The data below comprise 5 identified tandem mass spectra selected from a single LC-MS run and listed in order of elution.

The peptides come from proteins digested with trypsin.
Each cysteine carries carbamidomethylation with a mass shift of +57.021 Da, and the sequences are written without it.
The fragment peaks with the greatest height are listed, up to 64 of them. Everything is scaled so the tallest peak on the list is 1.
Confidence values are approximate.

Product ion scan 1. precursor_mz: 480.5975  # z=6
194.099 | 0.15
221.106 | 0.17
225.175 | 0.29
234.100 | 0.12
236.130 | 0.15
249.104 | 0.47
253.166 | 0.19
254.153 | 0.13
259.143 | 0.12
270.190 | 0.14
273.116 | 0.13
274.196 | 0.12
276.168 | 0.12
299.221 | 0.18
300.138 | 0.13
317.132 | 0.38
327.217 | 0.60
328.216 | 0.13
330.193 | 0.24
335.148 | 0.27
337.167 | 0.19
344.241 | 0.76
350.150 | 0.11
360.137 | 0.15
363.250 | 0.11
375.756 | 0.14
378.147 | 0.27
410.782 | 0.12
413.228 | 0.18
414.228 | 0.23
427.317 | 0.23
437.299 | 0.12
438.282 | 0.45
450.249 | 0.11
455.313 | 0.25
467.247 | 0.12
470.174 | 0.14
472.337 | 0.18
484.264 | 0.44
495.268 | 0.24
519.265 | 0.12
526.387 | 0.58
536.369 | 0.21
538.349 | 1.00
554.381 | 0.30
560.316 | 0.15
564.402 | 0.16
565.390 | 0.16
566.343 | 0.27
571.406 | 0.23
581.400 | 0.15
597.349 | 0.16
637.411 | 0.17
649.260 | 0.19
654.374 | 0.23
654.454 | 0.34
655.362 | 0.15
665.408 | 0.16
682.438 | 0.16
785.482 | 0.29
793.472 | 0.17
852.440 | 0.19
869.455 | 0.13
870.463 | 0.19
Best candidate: RLGKVQMLAQAAEEHPLHGGTGIAHTR (confidence 0.90)
Fragment annotation:
194.099 | 0.15 "unassigned"
221.106 | 0.17 "unassigned"
225.175 | 0.29 "unassigned"
234.100 | 0.12 "unassigned"
236.130 | 0.15 "unassigned"
249.104 | 0.47 "unassigned"
253.166 | 0.19 "b(2)-NH3"
254.153 | 0.13 "unassigned"
259.143 | 0.12 "y(2)-NH3"
270.190 | 0.14 "b(2)"
273.116 | 0.13 "unassigned"
274.196 | 0.12 "unassigned"
276.168 | 0.12 "y(2)"
299.221 | 0.18 "a(3)"
300.138 | 0.13 "unassigned"
317.132 | 0.38 "unassigned"
327.217 | 0.60 "b(3)"
328.216 | 0.13 "unassigned"
330.193 | 0.24 "unassigned"
335.148 | 0.27 "unassigned"
337.167 | 0.19 "unassigned"
344.241 | 0.76 "unassigned"
350.150 | 0.11 "unassigned"
360.137 | 0.15 "unassigned"
363.250 | 0.11 "unassigned"
375.756 | 0.14 "unassigned"
378.147 | 0.27 "unassigned"
410.782 | 0.12 "unassigned"
413.228 | 0.18 "y(3)"
414.228 | 0.23 "unassigned"
427.317 | 0.23 "a(4)"
437.299 | 0.12 "b(4)-H2O"
438.282 | 0.45 "b(4)-NH3"
450.249 | 0.11 "unassigned"
455.313 | 0.25 "b(4)"
467.247 | 0.12 "y(4)-NH3"
470.174 | 0.14 "unassigned"
472.337 | 0.18 "unassigned"
484.264 | 0.44 "y(4)"
495.268 | 0.24 "unassigned"
519.265 | 0.12 "unassigned"
526.387 | 0.58 "a(5)"
536.369 | 0.21 "b(5)-H2O"
538.349 | 1.00 "unassigned"
554.381 | 0.30 "b(5)"
560.316 | 0.15 "y(11)(2+)"
564.402 | 0.16 "unassigned"
565.390 | 0.16 "unassigned"
566.343 | 0.27 "unassigned"
571.406 | 0.23 "unassigned"
581.400 | 0.15 "unassigned"
597.349 | 0.16 "y(5)"
637.411 | 0.17 "unassigned"
649.260 | 0.19 "unassigned"
654.374 | 0.23 "y(6)"
654.454 | 0.34 "unassigned"
655.362 | 0.15 "unassigned"
665.408 | 0.16 "b(6)-NH3"
682.438 | 0.16 "b(6)"
785.482 | 0.29 "unassigned"
793.472 | 0.17 "unassigned"
852.440 | 0.19 "y(9)-NH3"
869.455 | 0.13 "y(9)"
870.463 | 0.19 "y(25)(3+)"

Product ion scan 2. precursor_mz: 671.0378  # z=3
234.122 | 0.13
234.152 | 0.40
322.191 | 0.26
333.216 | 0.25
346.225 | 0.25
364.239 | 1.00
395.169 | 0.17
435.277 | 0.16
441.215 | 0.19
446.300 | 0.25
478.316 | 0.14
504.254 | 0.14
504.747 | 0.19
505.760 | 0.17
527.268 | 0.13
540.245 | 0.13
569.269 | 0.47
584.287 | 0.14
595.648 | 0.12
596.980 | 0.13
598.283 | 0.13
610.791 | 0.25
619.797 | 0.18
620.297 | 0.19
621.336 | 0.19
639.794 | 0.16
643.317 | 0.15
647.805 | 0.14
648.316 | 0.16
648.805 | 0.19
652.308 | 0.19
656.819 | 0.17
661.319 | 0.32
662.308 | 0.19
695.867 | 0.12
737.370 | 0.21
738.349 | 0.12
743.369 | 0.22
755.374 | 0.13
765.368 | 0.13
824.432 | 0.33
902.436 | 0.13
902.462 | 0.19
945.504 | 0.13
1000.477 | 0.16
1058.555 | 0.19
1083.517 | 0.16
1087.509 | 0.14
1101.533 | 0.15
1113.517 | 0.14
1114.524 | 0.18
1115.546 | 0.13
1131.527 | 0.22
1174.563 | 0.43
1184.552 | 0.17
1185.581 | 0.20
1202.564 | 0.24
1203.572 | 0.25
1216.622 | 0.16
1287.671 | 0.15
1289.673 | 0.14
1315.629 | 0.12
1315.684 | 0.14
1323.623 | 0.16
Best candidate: ILHAADATGREVETTLVSK (confidence 0.90)
Fragment annotation:
234.122 | 0.13 "unassigned"
234.152 | 0.40 "unassigned"
322.191 | 0.26 "int LHA"
333.216 | 0.25 "y(3)"
346.225 | 0.25 "b(3)-H2O"
364.239 | 1.00 "b(3)"
395.169 | 0.17 "int HAAD"
435.277 | 0.16 "b(4)"
441.215 | 0.19 "unassigned"
446.300 | 0.25 "y(4)"
478.316 | 0.14 "unassigned"
504.254 | 0.14 "unassigned"
504.747 | 0.19 "unassigned"
505.760 | 0.17 "unassigned"
527.268 | 0.13 "unassigned"
540.245 | 0.13 "unassigned"
569.269 | 0.47 "unassigned"
584.287 | 0.14 "unassigned"
595.648 | 0.12 "y(17)(3+)"
596.980 | 0.13 "unassigned"
598.283 | 0.13 "unassigned"
610.791 | 0.25 "unassigned"
619.797 | 0.18 "unassigned"
620.297 | 0.19 "unassigned"
621.336 | 0.19 "b(6)"
639.794 | 0.16 "unassigned"
643.317 | 0.15 "unassigned"
647.805 | 0.14 "unassigned"
648.316 | 0.16 "unassigned"
648.805 | 0.19 "unassigned"
652.308 | 0.19 "unassigned"
656.819 | 0.17 "unassigned"
661.319 | 0.32 "unassigned"
662.308 | 0.19 "unassigned"
695.867 | 0.12 "y(13)(2+)"
737.370 | 0.21 "unassigned"
738.349 | 0.12 "unassigned"
743.369 | 0.22 "unassigned"
755.374 | 0.13 "unassigned"
765.368 | 0.13 "unassigned"
824.432 | 0.33 "y(16)(2+)"
902.436 | 0.13 "unassigned"
902.462 | 0.19 "unassigned"
945.504 | 0.13 "unassigned"
1000.477 | 0.16 "unassigned"
1058.555 | 0.19 "unassigned"
1083.517 | 0.16 "unassigned"
1087.509 | 0.14 "unassigned"
1101.533 | 0.15 "unassigned"
1113.517 | 0.14 "unassigned"
1114.524 | 0.18 "unassigned"
1115.546 | 0.13 "unassigned"
1131.527 | 0.22 "unassigned"
1174.563 | 0.43 "unassigned"
1184.552 | 0.17 "unassigned"
1185.581 | 0.20 "unassigned"
1202.564 | 0.24 "unassigned"
1203.572 | 0.25 "unassigned"
1216.622 | 0.16 "b(12)-H2O"
1287.671 | 0.15 "unassigned"
1289.673 | 0.14 "unassigned"
1315.629 | 0.12 "unassigned"
1315.684 | 0.14 "unassigned"
1323.623 | 0.16 "unassigned"

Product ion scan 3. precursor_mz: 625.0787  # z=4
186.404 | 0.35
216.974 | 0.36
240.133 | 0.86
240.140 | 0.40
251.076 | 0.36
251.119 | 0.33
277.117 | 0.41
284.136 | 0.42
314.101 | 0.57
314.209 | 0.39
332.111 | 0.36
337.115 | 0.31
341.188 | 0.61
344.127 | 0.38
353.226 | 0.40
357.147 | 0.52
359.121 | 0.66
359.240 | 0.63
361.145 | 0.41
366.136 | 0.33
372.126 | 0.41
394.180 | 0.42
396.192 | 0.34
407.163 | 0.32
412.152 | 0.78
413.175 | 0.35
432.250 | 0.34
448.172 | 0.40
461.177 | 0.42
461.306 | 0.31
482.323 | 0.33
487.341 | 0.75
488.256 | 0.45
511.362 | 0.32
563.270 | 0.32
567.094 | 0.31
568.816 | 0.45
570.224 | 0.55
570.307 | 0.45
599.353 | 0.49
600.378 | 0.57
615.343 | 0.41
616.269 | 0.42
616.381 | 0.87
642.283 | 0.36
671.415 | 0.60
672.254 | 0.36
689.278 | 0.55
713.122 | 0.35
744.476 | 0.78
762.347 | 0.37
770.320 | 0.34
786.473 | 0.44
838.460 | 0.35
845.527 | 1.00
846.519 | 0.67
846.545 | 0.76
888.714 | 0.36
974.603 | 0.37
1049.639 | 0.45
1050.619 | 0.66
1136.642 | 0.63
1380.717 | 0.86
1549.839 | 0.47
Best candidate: VITASDSSGTVVDESGFTKEKLAR (confidence 0.90)
Fragment annotation:
186.404 | 0.35 "unassigned"
216.974 | 0.36 "unassigned"
240.133 | 0.86 "unassigned"
240.140 | 0.40 "unassigned"
251.076 | 0.36 "unassigned"
251.119 | 0.33 "unassigned"
277.117 | 0.41 "unassigned"
284.136 | 0.42 "unassigned"
314.101 | 0.57 "int DES-H2O"
314.209 | 0.39 "b(3)"
332.111 | 0.36 "int DES"
337.115 | 0.31 "unassigned"
341.188 | 0.61 "unassigned"
344.127 | 0.38 "unassigned"
353.226 | 0.40 "unassigned"
357.147 | 0.52 "unassigned"
359.121 | 0.66 "unassigned"
359.240 | 0.63 "y(3)"
361.145 | 0.41 "unassigned"
366.136 | 0.33 "unassigned"
372.126 | 0.41 "unassigned"
394.180 | 0.42 "unassigned"
396.192 | 0.34 "unassigned"
407.163 | 0.32 "unassigned"
412.152 | 0.78 "unassigned"
413.175 | 0.35 "unassigned"
432.250 | 0.34 "unassigned"
448.172 | 0.40 "unassigned"
461.177 | 0.42 "unassigned"
461.306 | 0.31 "unassigned"
482.323 | 0.33 "unassigned"
487.341 | 0.75 "y(4)"
488.256 | 0.45 "unassigned"
511.362 | 0.32 "unassigned"
563.270 | 0.32 "unassigned"
567.094 | 0.31 "unassigned"
568.816 | 0.45 "y(10)(2+)"
570.224 | 0.55 "unassigned"
570.307 | 0.45 "unassigned"
599.353 | 0.49 "y(5)-NH3"
600.378 | 0.57 "unassigned"
615.343 | 0.41 "unassigned"
616.269 | 0.42 "unassigned"
616.381 | 0.87 "y(5)"
642.283 | 0.36 "unassigned"
671.415 | 0.60 "unassigned"
672.254 | 0.36 "unassigned"
689.278 | 0.55 "unassigned"
713.122 | 0.35 "unassigned"
744.476 | 0.78 "y(6)"
762.347 | 0.37 "unassigned"
770.320 | 0.34 "unassigned"
786.473 | 0.44 "unassigned"
838.460 | 0.35 "unassigned"
845.527 | 1.00 "y(7)"
846.519 | 0.67 "unassigned"
846.545 | 0.76 "unassigned"
888.714 | 0.36 "unassigned"
974.603 | 0.37 "unassigned"
1049.639 | 0.45 "unassigned"
1050.619 | 0.66 "unassigned"
1136.642 | 0.63 "y(10)"
1380.717 | 0.86 "y(12)"
1549.839 | 0.47 "unassigned"

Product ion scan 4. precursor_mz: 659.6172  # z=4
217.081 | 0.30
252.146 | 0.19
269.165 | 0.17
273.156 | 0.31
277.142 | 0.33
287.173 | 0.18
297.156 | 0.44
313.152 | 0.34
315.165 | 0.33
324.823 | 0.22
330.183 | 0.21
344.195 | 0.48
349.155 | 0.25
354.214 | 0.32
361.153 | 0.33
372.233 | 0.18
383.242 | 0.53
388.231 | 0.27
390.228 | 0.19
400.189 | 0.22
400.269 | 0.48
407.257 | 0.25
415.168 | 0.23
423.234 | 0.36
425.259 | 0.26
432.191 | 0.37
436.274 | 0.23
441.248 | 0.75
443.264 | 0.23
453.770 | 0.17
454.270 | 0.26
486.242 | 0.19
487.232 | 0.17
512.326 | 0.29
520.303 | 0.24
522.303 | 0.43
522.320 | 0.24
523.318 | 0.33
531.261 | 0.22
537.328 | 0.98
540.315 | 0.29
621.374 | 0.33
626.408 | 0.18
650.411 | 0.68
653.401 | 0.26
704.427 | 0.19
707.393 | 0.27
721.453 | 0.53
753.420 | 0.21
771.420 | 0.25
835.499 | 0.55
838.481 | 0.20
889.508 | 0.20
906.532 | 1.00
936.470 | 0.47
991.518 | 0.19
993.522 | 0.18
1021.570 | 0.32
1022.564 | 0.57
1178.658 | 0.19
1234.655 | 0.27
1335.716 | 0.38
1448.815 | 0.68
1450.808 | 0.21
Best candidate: AYNTVVPASGKVLTGGVDANALHRPK (confidence 0.90)
Fragment annotation:
217.081 | 0.30 "unassigned"
252.146 | 0.19 "unassigned"
269.165 | 0.17 "y(4)(2+)"
273.156 | 0.31 "int SGK"
277.142 | 0.33 "unassigned"
287.173 | 0.18 "unassigned"
297.156 | 0.44 "int NTV-H2O"
313.152 | 0.34 "int PASG"
315.165 | 0.33 "int NTV"
324.823 | 0.22 "unassigned"
330.183 | 0.21 "unassigned"
344.195 | 0.48 "int ASGK"
349.155 | 0.25 "b(3)"
354.214 | 0.32 "unassigned"
361.153 | 0.33 "unassigned"
372.233 | 0.18 "unassigned"
383.242 | 0.53 "y(3)-NH3"
388.231 | 0.27 "unassigned"
390.228 | 0.19 "unassigned"
400.189 | 0.22 "unassigned"
400.269 | 0.48 "y(3)"
407.257 | 0.25 "unassigned"
415.168 | 0.23 "unassigned"
423.234 | 0.36 "unassigned"
425.259 | 0.26 "unassigned"
432.191 | 0.37 "b(4)-H2O"
436.274 | 0.23 "unassigned"
441.248 | 0.75 "int PASGK"
443.264 | 0.23 "unassigned"
453.770 | 0.17 "y(8)(2+)"
454.270 | 0.26 "unassigned"
486.242 | 0.19 "unassigned"
487.232 | 0.17 "unassigned"
512.326 | 0.29 "unassigned"
520.303 | 0.24 "y(4)-NH3"
522.303 | 0.43 "unassigned"
522.320 | 0.24 "unassigned"
523.318 | 0.33 "unassigned"
531.261 | 0.22 "b(5)-H2O"
537.328 | 0.98 "y(4)"
540.315 | 0.29 "int PASGKV"
621.374 | 0.33 "unassigned"
626.408 | 0.18 "unassigned"
650.411 | 0.68 "y(5)"
653.401 | 0.26 "unassigned"
704.427 | 0.19 "y(6)-NH3"
707.393 | 0.27 "unassigned"
721.453 | 0.53 "y(6)"
753.420 | 0.21 "unassigned"
771.420 | 0.25 "unassigned"
835.499 | 0.55 "y(7)"
838.481 | 0.20 "y(16)(2+)"
889.508 | 0.20 "y(8)-NH3"
906.532 | 1.00 "y(8)"
936.470 | 0.47 "unassigned"
991.518 | 0.19 "unassigned"
993.522 | 0.18 "b(21)(2+)"
1021.570 | 0.32 "y(9)"
1022.564 | 0.57 "unassigned"
1178.658 | 0.19 "unassigned"
1234.655 | 0.27 "y(12)"
1335.716 | 0.38 "y(13)"
1448.815 | 0.68 "y(14)"
1450.808 | 0.21 "unassigned"

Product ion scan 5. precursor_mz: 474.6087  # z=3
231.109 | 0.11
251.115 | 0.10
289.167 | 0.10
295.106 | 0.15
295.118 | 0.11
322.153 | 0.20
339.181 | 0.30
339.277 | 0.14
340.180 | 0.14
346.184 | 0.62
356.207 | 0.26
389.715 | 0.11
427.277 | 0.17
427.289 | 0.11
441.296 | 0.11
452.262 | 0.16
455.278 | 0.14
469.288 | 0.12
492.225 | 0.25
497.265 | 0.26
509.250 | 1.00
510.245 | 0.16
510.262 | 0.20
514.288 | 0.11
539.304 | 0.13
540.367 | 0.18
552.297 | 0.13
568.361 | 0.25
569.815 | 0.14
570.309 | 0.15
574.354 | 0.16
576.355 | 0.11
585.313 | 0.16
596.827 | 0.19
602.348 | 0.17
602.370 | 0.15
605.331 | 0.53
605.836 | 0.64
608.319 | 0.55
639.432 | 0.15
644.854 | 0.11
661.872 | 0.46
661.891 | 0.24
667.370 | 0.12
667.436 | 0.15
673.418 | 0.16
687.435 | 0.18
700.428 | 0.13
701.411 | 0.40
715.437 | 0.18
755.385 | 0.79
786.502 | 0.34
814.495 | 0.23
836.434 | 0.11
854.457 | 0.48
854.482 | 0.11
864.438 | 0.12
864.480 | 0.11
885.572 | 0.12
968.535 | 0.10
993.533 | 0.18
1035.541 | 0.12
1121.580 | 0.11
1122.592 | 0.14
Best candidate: VLAQRVFVYGNR (confidence 0.99)
Fragment annotation:
231.109 | 0.11 "unassigned"
251.115 | 0.10 "unassigned"
289.167 | 0.10 "y(2)"
295.106 | 0.15 "unassigned"
295.118 | 0.11 "unassigned"
322.153 | 0.20 "unassigned"
339.181 | 0.30 "unassigned"
339.277 | 0.14 "unassigned"
340.180 | 0.14 "unassigned"
346.184 | 0.62 "y(3)"
356.207 | 0.26 "int AQR"
389.715 | 0.11 "unassigned"
427.277 | 0.17 "unassigned"
427.289 | 0.11 "unassigned"
441.296 | 0.11 "unassigned"
452.262 | 0.16 "unassigned"
455.278 | 0.14 "int AQRV"
469.288 | 0.12 "int LAQR"
492.225 | 0.25 "y(4)-NH3"
497.265 | 0.26 "y(8)-NH3(2+)"
509.250 | 1.00 "y(4)"
510.245 | 0.16 "unassigned"
510.262 | 0.20 "unassigned"
514.288 | 0.11 "unassigned"
539.304 | 0.13 "unassigned"
540.367 | 0.18 "a(5)"
552.297 | 0.13 "unassigned"
568.361 | 0.25 "b(5)"
569.815 | 0.14 "y(9)(2+)"
570.309 | 0.15 "unassigned"
574.354 | 0.16 "unassigned"
576.355 | 0.11 "unassigned"
585.313 | 0.16 "unassigned"
596.827 | 0.19 "y(10)-NH3(2+)"
602.348 | 0.17 "unassigned"
602.370 | 0.15 "unassigned"
605.331 | 0.53 "y(10)(2+)"
605.836 | 0.64 "y(10)(2+) iso1"
608.319 | 0.55 "y(5)"
639.432 | 0.15 "a(6)"
644.854 | 0.11 "unassigned"
661.872 | 0.46 "y(11)(2+)"
661.891 | 0.24 "unassigned"
667.370 | 0.12 "unassigned"
667.436 | 0.15 "b(6)"
673.418 | 0.16 "unassigned"
687.435 | 0.18 "unassigned"
700.428 | 0.13 "unassigned"
701.411 | 0.40 "unassigned"
715.437 | 0.18 "unassigned"
755.385 | 0.79 "y(6)"
786.502 | 0.34 "a(7)"
814.495 | 0.23 "b(7)"
836.434 | 0.11 "unassigned"
854.457 | 0.48 "y(7)"
854.482 | 0.11 "unassigned"
864.438 | 0.12 "unassigned"
864.480 | 0.11 "unassigned"
885.572 | 0.12 "unassigned"
968.535 | 0.10 "unassigned"
993.533 | 0.18 "y(8)-NH3"
1035.541 | 0.12 "unassigned"
1121.580 | 0.11 "y(9)-NH3"
1122.592 | 0.14 "y(9)-NH3 iso1"